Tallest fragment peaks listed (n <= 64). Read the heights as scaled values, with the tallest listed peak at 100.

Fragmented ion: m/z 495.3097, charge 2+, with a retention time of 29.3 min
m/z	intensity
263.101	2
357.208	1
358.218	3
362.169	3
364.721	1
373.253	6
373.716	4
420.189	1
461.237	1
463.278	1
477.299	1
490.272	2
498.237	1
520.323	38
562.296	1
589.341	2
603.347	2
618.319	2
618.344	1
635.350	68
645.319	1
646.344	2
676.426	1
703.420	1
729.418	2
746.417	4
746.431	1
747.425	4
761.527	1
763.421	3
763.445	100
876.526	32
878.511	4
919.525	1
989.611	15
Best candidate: ILKDFVVR [99%]
PTMs: none | Elemental formula: C47H80N12O11 | Matched intensity: 87% | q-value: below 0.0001 | Protein match: Isoleucine--tRNA ligase (ileS, Q9AAA5) | Location: 85-92 | Protein's organism: Caulobacter vibrioides
Ions assigned:
ion	m/z
y6	763.445
y5	635.350
y4	520.323
y7	876.526
precursor	989.611
y3	373.253
y6-NH3	746.417
y6-NH3²⁺	373.716
internal DFV	362.169
internal DF	263.101
y5-NH3	618.319
internal DFVV	461.237

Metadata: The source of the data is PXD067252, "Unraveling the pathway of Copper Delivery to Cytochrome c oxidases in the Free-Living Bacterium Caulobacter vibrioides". The sample was prepared from Caulobacter vibrioides NA1000. Digestion was done with trypsin. Instrument = timsTOF Pro.